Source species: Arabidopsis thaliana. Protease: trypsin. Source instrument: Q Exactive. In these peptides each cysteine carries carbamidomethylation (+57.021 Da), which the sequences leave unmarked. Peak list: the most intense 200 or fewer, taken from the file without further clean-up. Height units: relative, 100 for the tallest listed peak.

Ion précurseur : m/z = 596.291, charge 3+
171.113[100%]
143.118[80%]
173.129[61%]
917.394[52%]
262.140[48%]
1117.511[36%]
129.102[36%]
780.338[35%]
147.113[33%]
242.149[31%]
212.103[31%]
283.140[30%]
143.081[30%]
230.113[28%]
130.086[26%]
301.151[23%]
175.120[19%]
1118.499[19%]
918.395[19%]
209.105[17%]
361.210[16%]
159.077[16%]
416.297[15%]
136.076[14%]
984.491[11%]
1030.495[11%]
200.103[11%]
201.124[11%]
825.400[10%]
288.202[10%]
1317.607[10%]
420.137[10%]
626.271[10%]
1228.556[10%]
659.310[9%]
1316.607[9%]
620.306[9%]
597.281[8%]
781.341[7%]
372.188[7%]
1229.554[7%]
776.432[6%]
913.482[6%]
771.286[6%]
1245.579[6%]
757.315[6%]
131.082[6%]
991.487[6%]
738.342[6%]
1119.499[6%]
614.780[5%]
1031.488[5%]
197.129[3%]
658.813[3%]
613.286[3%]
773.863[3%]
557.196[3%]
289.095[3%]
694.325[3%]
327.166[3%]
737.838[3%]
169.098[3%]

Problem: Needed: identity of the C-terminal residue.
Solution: Lysine (K).

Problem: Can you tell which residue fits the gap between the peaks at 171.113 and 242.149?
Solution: The gap equals 71.036 and corresponds to alanine (A), which has a residue mass of 71.037.

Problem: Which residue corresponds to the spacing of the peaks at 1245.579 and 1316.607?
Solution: Delta = 71.028; match: alanine (A) (residue mass 71.037).

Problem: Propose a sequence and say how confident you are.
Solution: VAAASAAQSLHCQMVDK (secure, 99%)

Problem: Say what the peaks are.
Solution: 129.10 [y1-H2O], 130.09 [y1-NH3], 131.08 [internal-AS-CO], 143.08 [internal-AA], 143.12 [a2], 147.11 [y1], 159.08 [internal-AS], 171.11 [b2], 173.13 [internal-SL-CO], 200.10 [internal-AQ], 201.12 [internal-SL], 212.10 [internal-AAS-H2O], 230.11 [internal-AAS], 242.15 [b3], 262.14 [y2], 289.10 [internal-CQ], 301.15 [internal-AAAS], 361.21 [y3], 420.14 [internal-CQM], 557.20 [internal-HCQM], 614.78 [y10-NH3++], 620.31 [y5], 658.81 [y11++], 694.33 [y12++], 737.84 [y13++], 780.34 [y6], 781.34 [y6 isotope], 917.39 [y7], 918.40 [y7 isotope], 1117.51 [y9], 1228.56 [y10-NH3], 1229.55 [y10-NH3 isotope], 1245.58 [y10], 1316.61 [y11], 1317.61 [y11 isotope]